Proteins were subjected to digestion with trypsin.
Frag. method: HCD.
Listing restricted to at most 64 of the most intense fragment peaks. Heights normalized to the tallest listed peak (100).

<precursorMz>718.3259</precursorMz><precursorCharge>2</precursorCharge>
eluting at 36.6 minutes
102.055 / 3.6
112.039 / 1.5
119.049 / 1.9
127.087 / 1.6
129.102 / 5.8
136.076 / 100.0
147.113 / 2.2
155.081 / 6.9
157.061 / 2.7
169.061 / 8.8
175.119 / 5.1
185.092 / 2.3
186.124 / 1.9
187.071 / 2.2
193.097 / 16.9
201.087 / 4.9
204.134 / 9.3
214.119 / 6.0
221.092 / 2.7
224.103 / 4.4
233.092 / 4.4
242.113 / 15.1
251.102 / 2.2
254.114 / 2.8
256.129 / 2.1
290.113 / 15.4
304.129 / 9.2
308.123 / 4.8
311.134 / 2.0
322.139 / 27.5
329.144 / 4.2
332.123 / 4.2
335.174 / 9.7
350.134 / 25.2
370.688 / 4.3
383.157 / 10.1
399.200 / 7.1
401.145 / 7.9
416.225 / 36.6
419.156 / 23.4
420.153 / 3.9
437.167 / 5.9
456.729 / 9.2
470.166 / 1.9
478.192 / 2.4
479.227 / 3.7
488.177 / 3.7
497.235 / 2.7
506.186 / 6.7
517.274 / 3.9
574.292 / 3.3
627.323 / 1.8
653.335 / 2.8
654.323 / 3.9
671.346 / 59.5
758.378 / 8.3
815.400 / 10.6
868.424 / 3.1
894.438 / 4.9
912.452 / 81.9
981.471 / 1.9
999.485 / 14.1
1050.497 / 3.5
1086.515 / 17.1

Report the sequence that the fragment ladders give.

For the precursor at m/z 718.3259 in charge state 2+, the neutral mass is 1434.637 Da.

From a start of water plus a proton (19.018), the y ions read from the C-terminal end:
y1 175.119: +156.101 = R
y ion 416.225: +241.106 = unidentified residues
y ion 517.274: +101.049 = T
y ion 574.292: +57.018 = G
y ion 671.346: +97.054 = P
y ion 758.378: +87.032 = S
y ion 815.400: +57.022 = G
y ion 912.452: +97.052 = P
y ion 999.485: +87.033 = S
y ion 1086.515: +87.030 = S
Last y -> MH+ (whole peptide): 349.13 = tentatively W + Y, order unknown

In the b series, reading runs from the N-terminus and begins at a proton (1.007):
b ion 187.071: +186.064 = tentatively W, or A + D, or E + G, order unknown
b ion 350.134: +163.063 = Y
b ion 437.167: +87.033 = S

That gives <186.064>YSSPGSPGT<241.106>R; these steps do not settle the rest.

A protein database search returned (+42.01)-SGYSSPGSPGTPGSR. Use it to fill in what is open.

186.064 Da is (+42.01)-SG, whose residues add up to 186.064.
241.106 Da is PGS, whose residues add up to 241.106.
Its calculated mass is 1434.638 Da, and the precursor gives 1434.637.

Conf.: almost certain, 99%
Peak labels: 136.076 [imm Y]; 912.452 [y(10)]; 671.346 [y(7)]; 416.225 [y(4)]; 322.139 [a(3)]; 350.134 [b(3)]; 419.156 [b(4)-H2O]; 1086.515 [y(12)]; 193.097 [internal GY-CO]; 290.113 [internal GYS-H2O]; 242.113 [internal SPG]; 999.485 [y(11)]; 815.400 [y(9)]; 456.729 [y(10)++]; 169.061 [b(2)-H2O]; 758.378 [y(8)]; 399.200 [y(4)-NH3]; 155.081 [internal PG]; 506.186 [b(5)-H2O]; 437.167 [b(4)]; 175.119 [y(1)]; 894.438 [y(10)-H2O]; 308.123 [internal GYS]; 233.092 [internal YS-H2O]; 224.103 [internal SPG-H2O]; 370.688 [y(8)-H2O++]; 329.144 [internal SSPG]; 332.123 [b(3)-H2O]; 654.323 [y(7)-NH3]; 517.274 [y(5)]; 102.055 [a(1)]; 574.292 [y(6)]; 653.335 [y(7)-H2O]; 497.235 [internal PGSPGT]; 221.092 [internal GY]; 185.092 [internal SP]; 251.102 [internal YS]; 187.071 [b(2)]; 256.129 [internal PGT]; 981.471 [y(11)-H2O]; 127.087 [internal PG-CO]